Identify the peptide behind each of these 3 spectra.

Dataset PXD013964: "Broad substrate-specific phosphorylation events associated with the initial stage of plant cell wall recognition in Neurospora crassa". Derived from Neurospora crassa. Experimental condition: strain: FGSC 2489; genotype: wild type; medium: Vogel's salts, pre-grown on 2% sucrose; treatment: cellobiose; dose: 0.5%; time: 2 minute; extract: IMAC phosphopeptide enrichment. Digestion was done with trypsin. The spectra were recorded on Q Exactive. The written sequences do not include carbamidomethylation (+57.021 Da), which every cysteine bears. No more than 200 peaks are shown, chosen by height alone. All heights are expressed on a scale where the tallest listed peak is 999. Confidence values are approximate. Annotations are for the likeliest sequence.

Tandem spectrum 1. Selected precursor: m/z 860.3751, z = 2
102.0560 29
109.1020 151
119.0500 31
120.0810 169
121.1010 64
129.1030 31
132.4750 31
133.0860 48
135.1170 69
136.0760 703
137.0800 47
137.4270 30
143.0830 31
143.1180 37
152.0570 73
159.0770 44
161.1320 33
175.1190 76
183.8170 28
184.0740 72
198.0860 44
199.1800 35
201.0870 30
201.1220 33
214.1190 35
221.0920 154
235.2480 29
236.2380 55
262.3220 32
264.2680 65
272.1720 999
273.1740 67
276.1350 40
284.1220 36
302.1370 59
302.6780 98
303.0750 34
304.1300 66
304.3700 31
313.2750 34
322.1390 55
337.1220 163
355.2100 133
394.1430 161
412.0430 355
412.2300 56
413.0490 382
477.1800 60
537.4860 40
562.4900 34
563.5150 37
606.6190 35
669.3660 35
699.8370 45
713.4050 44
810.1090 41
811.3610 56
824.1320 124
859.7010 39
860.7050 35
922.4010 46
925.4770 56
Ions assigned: y_1 +R at 175.1190 | y_2 +P at 272.1720 | b_2 +[+42.0106]-MY at 337.1220 | b_3 +G at 394.1430 | y_3-H3PO4 at 355.2100 | y_8-NH3 at 922.4010 | b_4-H2O at 477.1800 | int(GT) at 159.0770 | int(VT) at 201.1220 | int(YG) at 221.0920 | int(YGT-H2O) at 304.1300 | int(YGT) at 322.1390 | imm Y at 136.0760 | imm Y+i at 137.0800 | y_2+i at 273.1740
Likeliest peptide: [+42.0106]-MYGTGTGAQTGVTT[+79.9663]PR (prob. 90%)

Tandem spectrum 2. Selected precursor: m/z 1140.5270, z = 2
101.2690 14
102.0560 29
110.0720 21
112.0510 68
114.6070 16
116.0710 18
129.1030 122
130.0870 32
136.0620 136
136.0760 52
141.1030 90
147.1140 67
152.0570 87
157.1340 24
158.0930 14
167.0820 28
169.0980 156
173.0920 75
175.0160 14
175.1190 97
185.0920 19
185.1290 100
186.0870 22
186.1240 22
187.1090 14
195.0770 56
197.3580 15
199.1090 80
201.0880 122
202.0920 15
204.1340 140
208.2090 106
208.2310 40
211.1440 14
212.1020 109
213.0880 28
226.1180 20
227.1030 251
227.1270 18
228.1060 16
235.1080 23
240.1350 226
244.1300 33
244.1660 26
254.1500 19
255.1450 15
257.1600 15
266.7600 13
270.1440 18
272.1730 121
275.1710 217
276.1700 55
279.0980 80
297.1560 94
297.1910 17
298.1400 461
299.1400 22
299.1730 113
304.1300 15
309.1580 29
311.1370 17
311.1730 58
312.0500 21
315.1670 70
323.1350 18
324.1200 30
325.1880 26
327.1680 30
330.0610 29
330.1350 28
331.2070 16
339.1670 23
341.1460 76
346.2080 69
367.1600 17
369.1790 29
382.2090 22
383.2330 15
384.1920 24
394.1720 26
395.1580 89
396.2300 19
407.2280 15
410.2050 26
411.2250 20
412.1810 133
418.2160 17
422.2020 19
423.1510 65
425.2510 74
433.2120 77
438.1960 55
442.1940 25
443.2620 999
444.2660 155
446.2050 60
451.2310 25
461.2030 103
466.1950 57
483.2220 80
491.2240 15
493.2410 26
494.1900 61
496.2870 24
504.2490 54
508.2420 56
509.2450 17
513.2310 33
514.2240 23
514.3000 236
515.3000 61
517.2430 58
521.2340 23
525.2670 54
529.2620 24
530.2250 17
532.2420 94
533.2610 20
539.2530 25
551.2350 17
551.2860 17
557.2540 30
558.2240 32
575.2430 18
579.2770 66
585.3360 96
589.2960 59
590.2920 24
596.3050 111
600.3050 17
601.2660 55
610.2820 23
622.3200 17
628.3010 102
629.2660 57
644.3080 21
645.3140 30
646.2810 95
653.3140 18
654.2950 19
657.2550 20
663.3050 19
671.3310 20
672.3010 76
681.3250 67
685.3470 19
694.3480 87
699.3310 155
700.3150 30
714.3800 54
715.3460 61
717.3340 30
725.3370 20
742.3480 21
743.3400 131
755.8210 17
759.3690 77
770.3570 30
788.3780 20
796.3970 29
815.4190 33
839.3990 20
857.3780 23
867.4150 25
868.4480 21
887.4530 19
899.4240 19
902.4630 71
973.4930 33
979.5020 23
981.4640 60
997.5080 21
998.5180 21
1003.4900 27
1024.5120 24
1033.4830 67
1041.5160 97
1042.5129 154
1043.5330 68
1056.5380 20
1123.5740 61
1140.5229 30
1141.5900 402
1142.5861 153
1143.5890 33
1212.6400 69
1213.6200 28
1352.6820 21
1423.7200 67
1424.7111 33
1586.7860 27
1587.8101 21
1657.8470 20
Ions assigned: y_1 +K at 147.1140 | y_2 +G at 204.1340 | y_3 +A at 275.1710 | y_4 +A at 346.2080 | y_5 +P at 443.2620 | y_6 +A at 514.3000 | y_7 +A at 585.3360 | y_8 +E at 714.3800 | y_9 +T at 815.4190 | y_10 +S at 902.4630 | y_11 +A at 973.4930 | y_14 +APA at 1212.6400 | b_2 +IA at 185.1290 | b_3 +N at 299.1730 | b_4 +P at 396.2300 | b_5 +E at 525.2670 | b_6 +A at 596.3050 | b_7 +Y at 759.3690 | y_1-H2O at 129.1030 | y_1-NH3 at 130.0870 | y_2-H2O at 186.1240 | y_2-NH3 at 187.1090 | y_3-H2O at 257.1600 | y_13-H2O at 1123.5740 | y_16-H3PO4 at 1352.6820 | y_16-NH3^2 at 717.3340 | y_17-H3PO4 at 1423.7200 | y_18-H3PO4 at 1586.7860 | y_19-H3PO4 at 1657.8470 | b_5-NH3 at 508.2420 | b_6-NH3 at 579.2770 | b_7-NH3 at 742.3480 | b_9-H3PO4 at 899.4240 | b_11-H3PO4 at 1041.5160 | a_2 at 157.1340 | int(AAP) at 240.1350 | int(PAAG) at 297.1560 | int(PEA) at 298.1400 | int(AAPA) at 311.1730 | int(NPE-H2O) at 323.1350 | int(PAAS) at 327.1680 | int(NPE) at 341.1460 | int(EAAP) at 369.1790 | int(ANPE) at 412.1810 | int(PEAY) at 461.2030 | int(PEAYA) at 532.2420 | int(PAASTE) at 557.2540 | imm E at 102.0560 | imm Y at 136.0760 | int(PEA)+i at 299.1400 | y_5+i at 444.2660 | b_5-NH3+i at 509.2450 | y_6+i at 515.3000 | y_17-H3PO4+i at 1424.7111
Likeliest peptide: IANPEAYAS[+79.9663]AAPAASTEAAPAAGK (prob. 99%)

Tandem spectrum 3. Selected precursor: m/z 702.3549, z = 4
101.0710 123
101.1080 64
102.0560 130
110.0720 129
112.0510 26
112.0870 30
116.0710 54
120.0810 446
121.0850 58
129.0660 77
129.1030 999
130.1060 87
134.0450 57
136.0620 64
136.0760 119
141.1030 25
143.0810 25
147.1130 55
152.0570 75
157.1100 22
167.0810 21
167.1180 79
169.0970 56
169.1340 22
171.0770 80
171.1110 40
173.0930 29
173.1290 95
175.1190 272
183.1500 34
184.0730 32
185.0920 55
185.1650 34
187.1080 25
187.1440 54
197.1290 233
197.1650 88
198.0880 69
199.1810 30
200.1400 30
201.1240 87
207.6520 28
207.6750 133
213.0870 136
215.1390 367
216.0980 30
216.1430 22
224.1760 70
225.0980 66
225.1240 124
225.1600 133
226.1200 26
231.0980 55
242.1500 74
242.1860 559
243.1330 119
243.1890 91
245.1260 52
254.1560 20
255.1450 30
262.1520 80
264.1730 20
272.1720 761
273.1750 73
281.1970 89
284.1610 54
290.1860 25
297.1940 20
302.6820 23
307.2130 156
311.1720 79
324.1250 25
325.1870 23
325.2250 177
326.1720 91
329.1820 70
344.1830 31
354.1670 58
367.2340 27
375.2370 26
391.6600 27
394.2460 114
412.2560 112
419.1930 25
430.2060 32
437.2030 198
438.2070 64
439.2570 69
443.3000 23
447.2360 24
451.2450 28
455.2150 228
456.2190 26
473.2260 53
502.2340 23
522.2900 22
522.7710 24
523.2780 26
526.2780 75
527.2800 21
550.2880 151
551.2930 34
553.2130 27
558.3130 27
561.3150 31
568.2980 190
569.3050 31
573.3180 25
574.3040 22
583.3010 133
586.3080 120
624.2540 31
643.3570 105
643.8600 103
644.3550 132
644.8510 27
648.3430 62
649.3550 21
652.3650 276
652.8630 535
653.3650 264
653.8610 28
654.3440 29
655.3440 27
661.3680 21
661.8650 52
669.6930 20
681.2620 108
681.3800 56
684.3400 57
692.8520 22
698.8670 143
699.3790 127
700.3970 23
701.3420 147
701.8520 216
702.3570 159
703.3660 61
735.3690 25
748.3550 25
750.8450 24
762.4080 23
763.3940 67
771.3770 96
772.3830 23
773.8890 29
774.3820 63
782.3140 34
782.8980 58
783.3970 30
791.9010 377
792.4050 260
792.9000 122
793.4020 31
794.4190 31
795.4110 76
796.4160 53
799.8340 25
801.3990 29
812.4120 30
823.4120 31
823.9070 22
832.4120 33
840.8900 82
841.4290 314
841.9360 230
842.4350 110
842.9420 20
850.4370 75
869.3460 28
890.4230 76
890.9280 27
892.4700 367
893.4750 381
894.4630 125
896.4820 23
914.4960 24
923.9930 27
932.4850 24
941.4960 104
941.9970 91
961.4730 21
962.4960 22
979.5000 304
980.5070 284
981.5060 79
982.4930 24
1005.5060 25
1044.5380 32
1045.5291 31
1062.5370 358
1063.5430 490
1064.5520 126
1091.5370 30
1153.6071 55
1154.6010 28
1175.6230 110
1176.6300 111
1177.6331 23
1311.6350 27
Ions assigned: y_1 +R at 175.1190 | y_2 +P at 272.1720 | y_4 +NS[+79.9663] at 553.2130 | y_5 +A at 624.2540 | y_6 +G at 681.2620 | y_7 +T at 782.3140 | y_7^2 at 391.6600 | y_8 +S at 869.3460 | y_16^2 at 840.8900 | y_17^2 +V at 890.4230 | y_23^3 at 812.4120 | b_2 +EI at 243.1330 | b_4 +ET at 473.2260 | b_5 +L at 586.3080 | b_6 +I at 699.3790 | b_8 +QS at 914.4960 | y_1-H2O at 157.1100 | y_2-NH3 at 255.1450 | y_5-H3PO4 at 526.2780 | y_6-H3PO4 at 583.3010 | y_7-H3PO4 at 684.3400 | y_8-H3PO4 at 771.3770 | y_12-H3PO4 at 1153.6071 | y_14-H3PO4^2 at 698.8670 | y_15-H3PO4^2 at 763.3940 | y_16-H3PO4^2 at 791.9010 | y_17-H3PO4^2 at 841.4290 | y_19-H3PO4^2 at 941.4960 | y_20-H3PO4^2 at 1005.5060 | b_2-H2O at 225.1240 | b_3-H2O at 354.1670 | b_4-H2O at 455.2150 | b_5-H2O at 568.2980 | b_6-H2O at 681.3800 | b_8-H2O at 896.4820 | b_23-H2O^2 at 1175.6230 | a_1 at 102.0560 | a_2 at 215.1390 | a_3 at 344.1830 | a_5 at 558.3130 | p^4 at 702.3570 | int(PVS) at 284.1610 | int(IQS-H2O) at 311.1720 | int(IQS) at 329.1820 | int(GESR) at 430.2060 | imm Q at 101.0710 | imm R-NH3 at 112.0870 | a_2+i at 216.1430 | y_2+i at 273.1750 | b_4-H2O+i at 456.2190 | y_5-H3PO4+i at 527.2800 | b_5-H2O+i at 569.3050 | y_8-H3PO4+i at 772.3830 | y_16-H3PO4^2+i at 792.4050 | y_16-H3PO4^2+2i at 792.9000 | y_16-H3PO4^2+3i at 793.4020 | y_17-H3PO4^2+i at 841.9360 | y_17-H3PO4^2+2i at 842.4350 | y_17-H3PO4^2+3i at 842.9420 | y_17^2+i at 890.9280 | y_19-H3PO4^2+i at 941.9970 | y_12-H3PO4+i at 1154.6010
Likeliest peptide: EIETLIQSLVGESRPVSVSTGANS[+79.9663]PR (prob. 99%)